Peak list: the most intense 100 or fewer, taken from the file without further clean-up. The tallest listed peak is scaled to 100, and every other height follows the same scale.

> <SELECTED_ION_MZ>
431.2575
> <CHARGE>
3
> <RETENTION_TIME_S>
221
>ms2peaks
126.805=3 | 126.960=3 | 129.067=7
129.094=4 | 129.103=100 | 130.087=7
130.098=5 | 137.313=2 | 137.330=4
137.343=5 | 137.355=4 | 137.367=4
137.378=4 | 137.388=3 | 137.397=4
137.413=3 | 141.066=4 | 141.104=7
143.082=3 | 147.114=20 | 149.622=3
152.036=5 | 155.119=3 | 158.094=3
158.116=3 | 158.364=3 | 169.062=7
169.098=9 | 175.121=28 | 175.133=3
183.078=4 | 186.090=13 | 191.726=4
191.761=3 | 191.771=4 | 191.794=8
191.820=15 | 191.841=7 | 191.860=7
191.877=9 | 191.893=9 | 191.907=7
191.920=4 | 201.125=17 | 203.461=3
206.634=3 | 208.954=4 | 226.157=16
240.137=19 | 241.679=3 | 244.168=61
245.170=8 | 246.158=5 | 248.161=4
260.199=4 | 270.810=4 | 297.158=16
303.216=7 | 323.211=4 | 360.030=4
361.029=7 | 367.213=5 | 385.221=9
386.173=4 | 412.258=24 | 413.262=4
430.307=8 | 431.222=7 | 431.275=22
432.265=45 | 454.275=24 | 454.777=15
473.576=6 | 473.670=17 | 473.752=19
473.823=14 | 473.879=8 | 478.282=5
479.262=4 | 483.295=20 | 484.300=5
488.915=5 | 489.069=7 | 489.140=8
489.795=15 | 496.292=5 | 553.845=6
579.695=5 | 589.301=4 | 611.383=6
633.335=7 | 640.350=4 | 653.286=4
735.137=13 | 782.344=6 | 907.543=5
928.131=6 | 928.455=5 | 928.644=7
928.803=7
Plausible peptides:
  GQKAPAQKAPAPK (confidence 99%)
Elemental formula: C57H98N18O16 | Monoisotopic mass: 1290.7408 Da | Precursor error: +7.6 ppm | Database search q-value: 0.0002 | Measured neutral mass: 1290.751 Da
Peak annotations:
  129.10 y1-H2O
  244.17 y2
  454.28 y9^2+
  412.26 y4
  483.30 y5
  147.11 y1
  240.14 internal APA
  226.16 y2-H2O
  297.16 b3-NH3
  489.80 y10^2+
  454.78 y9^2+ iso1
  186.09 b2
  385.22 b4
  245.17 y2 iso1
  169.06 b2-NH3
  130.09 y1-NH3
  611.38 y6
  553.85 y11^2+
  484.30 y5 iso1
  907.54 y9
  367.21 b4-H2O
  496.29 internal PAQKA
  413.26 y4 iso1
  206.63 y4^2+
  158.09 a2

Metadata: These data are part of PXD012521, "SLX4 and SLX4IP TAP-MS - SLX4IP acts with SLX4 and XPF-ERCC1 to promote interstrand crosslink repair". Sample species: Homo sapiens. The sample: strain: HEK293T; material: cells; treatment: mitomycin C; dose: 100 ng/ml; time: 24 h; extract: tandem affinity purification (streptavidin and S-protein beads). Cleaved with trypsin. Peptides were fragmented with HCD and the spectra were recorded on Q Exactive.